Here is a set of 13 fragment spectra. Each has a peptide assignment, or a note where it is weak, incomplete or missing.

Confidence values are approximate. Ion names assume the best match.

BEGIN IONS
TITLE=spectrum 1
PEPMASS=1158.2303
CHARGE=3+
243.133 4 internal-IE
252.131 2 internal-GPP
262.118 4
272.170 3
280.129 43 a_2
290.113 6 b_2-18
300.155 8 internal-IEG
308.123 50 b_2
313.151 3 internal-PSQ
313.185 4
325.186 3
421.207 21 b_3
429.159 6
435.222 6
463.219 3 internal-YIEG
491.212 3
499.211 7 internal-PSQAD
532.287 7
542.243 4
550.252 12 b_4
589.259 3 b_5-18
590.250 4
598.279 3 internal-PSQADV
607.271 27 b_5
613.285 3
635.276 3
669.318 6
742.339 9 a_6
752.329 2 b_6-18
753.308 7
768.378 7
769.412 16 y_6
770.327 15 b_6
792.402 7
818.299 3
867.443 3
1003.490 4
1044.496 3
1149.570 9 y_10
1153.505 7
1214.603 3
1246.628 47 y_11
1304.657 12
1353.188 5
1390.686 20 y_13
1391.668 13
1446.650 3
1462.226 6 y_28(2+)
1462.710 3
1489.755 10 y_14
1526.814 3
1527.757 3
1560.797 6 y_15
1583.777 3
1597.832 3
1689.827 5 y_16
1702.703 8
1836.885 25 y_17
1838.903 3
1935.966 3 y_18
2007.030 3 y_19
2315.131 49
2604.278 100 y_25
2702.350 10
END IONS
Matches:
1. [Carbamidomethyl]-SYIEGYVPSQADVAVFEAVSGPPPADLC[Carbamidomethyl]HALR (70%)

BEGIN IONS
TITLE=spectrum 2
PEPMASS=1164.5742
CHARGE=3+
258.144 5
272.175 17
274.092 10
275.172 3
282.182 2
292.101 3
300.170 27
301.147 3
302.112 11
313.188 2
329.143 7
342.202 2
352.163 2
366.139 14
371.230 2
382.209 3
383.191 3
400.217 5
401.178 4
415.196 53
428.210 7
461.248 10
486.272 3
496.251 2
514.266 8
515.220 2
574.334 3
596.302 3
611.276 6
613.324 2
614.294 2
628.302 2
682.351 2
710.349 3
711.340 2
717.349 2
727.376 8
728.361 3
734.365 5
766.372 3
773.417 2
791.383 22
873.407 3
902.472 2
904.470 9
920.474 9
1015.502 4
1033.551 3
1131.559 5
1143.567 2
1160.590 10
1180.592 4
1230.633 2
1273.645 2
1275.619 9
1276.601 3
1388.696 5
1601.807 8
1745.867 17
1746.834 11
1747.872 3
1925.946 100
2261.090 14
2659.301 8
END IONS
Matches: no reliable match

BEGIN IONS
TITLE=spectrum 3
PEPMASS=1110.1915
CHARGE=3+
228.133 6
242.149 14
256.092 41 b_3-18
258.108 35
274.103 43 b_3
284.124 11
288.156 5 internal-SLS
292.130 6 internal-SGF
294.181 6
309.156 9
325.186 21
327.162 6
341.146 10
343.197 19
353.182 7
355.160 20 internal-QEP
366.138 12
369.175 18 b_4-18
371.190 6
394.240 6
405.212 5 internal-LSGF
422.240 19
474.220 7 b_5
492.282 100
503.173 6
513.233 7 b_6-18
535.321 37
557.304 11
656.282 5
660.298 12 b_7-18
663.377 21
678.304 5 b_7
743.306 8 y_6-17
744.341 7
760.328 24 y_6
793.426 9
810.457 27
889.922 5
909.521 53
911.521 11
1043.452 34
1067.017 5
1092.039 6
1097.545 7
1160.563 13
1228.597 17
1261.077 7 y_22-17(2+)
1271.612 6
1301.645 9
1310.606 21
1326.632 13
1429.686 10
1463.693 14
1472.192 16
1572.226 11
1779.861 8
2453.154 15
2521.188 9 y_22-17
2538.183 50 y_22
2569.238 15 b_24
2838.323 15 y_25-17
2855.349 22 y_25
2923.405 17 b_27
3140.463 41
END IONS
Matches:
1. DASLSGFLPSFQHFATQAIHVGQEPEQWNS (60%)

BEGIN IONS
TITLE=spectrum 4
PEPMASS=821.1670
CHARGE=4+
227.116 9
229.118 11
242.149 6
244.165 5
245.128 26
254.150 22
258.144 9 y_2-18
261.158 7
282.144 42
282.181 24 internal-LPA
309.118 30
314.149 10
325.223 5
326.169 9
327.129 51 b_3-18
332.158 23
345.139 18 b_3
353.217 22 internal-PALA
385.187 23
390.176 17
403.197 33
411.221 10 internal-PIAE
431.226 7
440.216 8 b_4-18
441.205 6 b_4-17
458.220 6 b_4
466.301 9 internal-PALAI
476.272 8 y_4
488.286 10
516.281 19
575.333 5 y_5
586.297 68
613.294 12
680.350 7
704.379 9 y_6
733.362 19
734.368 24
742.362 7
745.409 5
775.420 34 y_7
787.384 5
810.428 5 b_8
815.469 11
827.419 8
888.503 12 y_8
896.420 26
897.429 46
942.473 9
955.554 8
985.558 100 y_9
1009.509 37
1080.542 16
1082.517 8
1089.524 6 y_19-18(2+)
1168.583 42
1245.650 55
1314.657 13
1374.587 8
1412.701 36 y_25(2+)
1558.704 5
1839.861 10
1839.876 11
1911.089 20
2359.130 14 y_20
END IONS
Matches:
1. ESQLPALAIYESVDDKWDTLPIAEVTVEK with a sodium ion in place of a proton (+21.982 Da); the site is not settled (40%)

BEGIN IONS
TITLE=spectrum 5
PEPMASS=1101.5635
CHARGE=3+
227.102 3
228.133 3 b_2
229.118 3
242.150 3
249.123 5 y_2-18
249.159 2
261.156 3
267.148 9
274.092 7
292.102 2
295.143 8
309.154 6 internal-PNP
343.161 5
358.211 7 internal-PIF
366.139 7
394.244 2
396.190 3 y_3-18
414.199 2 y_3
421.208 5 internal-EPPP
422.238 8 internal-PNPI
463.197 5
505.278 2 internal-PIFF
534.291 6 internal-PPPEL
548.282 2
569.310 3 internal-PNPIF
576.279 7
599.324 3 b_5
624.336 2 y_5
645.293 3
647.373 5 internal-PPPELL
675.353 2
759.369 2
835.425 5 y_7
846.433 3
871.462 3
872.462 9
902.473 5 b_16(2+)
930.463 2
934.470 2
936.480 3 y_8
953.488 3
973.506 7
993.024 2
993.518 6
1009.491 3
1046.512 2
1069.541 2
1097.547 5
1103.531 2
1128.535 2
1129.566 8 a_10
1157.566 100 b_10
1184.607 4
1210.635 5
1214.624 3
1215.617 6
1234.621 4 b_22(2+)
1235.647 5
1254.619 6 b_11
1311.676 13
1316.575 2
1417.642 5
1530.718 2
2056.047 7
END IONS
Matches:
1. INSQRPFNAEPPPELLTEGYITPNPIFFT (90%)
Molecular formula: C154H228N36O45

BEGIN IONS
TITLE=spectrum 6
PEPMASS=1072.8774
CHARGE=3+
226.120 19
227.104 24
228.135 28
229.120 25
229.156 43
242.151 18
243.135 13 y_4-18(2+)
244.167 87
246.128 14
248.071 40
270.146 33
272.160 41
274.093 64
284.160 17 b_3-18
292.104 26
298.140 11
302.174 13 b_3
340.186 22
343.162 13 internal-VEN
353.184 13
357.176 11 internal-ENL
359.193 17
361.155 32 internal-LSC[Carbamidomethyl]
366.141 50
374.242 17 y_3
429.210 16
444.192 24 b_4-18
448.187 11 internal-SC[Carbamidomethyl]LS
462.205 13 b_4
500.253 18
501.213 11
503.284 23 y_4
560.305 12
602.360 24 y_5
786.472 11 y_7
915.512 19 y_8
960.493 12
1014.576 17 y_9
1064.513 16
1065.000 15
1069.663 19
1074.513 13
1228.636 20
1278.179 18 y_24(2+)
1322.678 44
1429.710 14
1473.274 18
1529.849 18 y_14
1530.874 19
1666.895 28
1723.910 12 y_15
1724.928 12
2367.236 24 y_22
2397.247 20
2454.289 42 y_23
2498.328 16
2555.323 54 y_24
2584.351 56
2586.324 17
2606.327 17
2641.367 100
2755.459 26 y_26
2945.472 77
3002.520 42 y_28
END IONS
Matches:
1. TLSC[Carbamidomethyl]LSTSTDAASVVH[Carbamidomethyl]STDLVVEAIVENLK (20%)
2. TLSC[Carbamidomethyl]LSTSTD[Carbamidomethyl]AASVVHSTDLVVEAIVENLK (15%)
Localization is not certain.

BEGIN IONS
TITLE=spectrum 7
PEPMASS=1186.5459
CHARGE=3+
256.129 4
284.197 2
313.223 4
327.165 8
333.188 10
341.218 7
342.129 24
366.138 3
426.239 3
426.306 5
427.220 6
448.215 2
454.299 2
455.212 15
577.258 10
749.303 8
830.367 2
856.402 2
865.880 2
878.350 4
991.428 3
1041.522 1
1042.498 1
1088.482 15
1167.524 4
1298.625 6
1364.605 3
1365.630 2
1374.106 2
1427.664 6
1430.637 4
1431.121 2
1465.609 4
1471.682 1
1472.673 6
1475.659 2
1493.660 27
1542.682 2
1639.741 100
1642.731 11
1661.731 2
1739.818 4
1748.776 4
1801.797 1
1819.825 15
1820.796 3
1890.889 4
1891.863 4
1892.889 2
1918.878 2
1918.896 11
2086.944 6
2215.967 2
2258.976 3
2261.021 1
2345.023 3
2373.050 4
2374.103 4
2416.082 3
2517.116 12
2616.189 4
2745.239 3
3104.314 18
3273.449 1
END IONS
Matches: no confident match

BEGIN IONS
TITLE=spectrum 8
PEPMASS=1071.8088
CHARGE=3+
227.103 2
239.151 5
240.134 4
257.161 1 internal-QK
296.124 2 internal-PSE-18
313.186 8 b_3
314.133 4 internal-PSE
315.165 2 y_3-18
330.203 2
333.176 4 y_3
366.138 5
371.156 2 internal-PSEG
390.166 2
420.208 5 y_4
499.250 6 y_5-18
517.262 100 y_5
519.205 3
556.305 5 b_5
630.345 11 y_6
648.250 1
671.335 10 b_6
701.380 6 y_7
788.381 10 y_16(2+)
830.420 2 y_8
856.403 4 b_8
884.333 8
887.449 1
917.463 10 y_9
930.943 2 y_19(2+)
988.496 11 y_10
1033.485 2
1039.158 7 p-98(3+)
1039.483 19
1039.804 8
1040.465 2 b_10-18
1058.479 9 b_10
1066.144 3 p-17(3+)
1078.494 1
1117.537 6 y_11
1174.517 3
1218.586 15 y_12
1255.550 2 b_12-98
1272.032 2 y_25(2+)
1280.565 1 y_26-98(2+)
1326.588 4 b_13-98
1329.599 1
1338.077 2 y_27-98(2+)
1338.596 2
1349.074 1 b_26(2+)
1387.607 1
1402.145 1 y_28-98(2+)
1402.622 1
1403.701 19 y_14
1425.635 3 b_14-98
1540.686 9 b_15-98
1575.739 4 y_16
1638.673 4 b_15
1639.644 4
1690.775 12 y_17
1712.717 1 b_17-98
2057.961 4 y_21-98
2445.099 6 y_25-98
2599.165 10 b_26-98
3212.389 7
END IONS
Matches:
1. AIQKDDGQSDS[Phospho]QAVDGDGKTEASEALPSEGK (90%)
2. AIQKDDGQS[Phospho]DSQAVDGDGKTEASEALPSEGK (5%)
Localization is not certain.
Molecular formula: C126H206N37O59P

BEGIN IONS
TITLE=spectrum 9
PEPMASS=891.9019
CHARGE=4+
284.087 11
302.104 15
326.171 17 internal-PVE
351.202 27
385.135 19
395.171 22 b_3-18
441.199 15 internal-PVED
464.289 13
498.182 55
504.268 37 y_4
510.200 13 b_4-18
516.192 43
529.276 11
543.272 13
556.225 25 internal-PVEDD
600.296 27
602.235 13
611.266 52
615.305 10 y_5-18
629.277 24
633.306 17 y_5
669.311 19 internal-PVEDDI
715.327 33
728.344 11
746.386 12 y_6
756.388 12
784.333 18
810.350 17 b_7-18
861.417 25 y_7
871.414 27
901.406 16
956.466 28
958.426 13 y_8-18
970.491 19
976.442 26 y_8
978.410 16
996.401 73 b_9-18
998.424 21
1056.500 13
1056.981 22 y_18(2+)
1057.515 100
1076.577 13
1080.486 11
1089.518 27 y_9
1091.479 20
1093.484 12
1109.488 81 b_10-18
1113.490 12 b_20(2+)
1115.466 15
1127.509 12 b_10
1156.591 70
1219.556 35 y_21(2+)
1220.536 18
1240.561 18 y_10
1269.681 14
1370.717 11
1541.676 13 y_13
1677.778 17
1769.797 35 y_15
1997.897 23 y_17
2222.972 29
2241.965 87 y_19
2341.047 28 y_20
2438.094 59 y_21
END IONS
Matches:
1. EPWDGKDGELPVEDDIDLSDVELDDLEKDEL, carrying a sodium ion in place of a proton (+21.982 Da) at an undetermined site (90%)

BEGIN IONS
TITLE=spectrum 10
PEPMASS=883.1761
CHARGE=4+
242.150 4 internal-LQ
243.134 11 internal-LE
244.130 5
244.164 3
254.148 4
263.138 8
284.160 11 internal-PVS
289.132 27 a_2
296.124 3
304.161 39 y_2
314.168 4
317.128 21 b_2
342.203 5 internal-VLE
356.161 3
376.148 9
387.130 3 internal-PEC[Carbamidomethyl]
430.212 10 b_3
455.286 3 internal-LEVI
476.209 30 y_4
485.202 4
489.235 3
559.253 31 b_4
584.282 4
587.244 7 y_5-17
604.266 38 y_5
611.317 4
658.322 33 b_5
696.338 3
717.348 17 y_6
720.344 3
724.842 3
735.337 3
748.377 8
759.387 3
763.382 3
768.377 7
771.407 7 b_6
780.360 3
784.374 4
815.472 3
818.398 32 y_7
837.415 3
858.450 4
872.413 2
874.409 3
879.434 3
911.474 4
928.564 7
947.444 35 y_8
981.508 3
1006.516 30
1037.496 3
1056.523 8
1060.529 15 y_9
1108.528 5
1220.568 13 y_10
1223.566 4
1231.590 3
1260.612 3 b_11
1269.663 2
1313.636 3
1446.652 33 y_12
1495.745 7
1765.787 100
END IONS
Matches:
1. [Carbamidomethyl]-C[Carbamidomethyl]VLEVISDSLSKPSPMPVSPEC[Carbamidomethyl]LETLQGDER (75%)

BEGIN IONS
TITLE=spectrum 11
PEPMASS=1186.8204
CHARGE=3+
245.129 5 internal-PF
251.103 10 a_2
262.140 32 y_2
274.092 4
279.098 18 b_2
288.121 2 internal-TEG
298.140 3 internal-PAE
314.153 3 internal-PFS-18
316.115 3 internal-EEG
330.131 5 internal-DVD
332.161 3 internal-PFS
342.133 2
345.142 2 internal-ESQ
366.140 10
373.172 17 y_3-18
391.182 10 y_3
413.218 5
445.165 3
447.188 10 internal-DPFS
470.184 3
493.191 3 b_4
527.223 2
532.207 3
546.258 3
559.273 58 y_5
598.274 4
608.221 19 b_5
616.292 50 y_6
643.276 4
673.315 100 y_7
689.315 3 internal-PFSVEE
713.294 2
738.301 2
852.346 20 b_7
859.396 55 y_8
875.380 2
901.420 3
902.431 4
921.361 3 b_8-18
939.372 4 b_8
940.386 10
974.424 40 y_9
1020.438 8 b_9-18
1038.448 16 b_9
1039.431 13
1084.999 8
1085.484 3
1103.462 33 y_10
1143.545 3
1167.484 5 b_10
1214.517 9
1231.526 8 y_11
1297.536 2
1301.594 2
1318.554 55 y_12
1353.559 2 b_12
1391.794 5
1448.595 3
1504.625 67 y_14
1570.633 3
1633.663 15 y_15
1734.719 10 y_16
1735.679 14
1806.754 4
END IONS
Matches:
1. YDVDDPFSVEEGFSYATEGESQEDWGGPAEDK isolated at M+3 (99%)
Molecular formula: C155H211N35O62

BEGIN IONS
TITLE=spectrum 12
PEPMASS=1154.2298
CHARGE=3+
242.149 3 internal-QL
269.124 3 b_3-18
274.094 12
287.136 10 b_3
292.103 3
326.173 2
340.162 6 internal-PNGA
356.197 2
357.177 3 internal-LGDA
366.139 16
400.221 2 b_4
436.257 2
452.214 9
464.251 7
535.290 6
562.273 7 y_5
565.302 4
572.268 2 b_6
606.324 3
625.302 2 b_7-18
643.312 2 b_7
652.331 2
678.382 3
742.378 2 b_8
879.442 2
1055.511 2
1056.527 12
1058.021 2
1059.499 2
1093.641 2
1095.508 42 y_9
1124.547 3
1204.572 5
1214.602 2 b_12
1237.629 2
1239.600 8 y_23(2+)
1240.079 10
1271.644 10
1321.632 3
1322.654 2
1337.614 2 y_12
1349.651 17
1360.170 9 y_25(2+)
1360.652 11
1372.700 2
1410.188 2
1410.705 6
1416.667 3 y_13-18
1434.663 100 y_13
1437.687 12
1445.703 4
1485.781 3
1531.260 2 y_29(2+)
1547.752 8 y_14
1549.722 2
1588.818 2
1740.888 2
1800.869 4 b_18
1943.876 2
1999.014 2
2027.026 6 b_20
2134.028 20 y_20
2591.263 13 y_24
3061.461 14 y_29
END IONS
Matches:
1. SAQLGDAVQLAC[Carbamidomethyl]LPPAGEILPNGAPC[Carbamidomethyl]YISGWGR and a sodium ion in place of a proton (+21.982 Da), position not fixed by the fragments (40%)

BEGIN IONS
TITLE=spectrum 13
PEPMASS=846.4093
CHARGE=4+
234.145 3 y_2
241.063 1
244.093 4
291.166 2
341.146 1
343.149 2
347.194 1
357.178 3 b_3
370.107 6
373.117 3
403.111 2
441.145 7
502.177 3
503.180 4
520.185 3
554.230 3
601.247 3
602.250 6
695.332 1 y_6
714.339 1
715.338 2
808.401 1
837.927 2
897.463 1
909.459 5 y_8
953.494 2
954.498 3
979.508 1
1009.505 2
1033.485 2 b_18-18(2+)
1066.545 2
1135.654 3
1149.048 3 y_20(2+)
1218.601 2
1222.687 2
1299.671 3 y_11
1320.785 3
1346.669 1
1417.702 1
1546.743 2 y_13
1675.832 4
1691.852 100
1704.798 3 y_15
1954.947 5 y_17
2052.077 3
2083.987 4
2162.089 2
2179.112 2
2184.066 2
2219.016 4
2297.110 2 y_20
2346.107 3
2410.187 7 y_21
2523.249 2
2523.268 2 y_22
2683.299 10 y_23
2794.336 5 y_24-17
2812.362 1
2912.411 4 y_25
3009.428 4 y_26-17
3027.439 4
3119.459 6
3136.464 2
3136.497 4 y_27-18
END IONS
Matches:
1. DIQNTQC[Carbamidomethyl]LLNVEHLSASC[Carbamidomethyl]PH[Carbamidomethyl]VTLQFADSK (35%)

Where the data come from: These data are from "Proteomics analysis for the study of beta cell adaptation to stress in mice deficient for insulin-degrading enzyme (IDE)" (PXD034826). Sampled organism(s): Mus musculus. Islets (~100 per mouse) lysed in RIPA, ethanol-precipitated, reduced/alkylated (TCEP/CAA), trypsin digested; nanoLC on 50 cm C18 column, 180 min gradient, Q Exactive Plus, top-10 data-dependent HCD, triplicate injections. Protein cleavage by trypsin. Charge deconvolution was applied to those fragments whose charge was readable.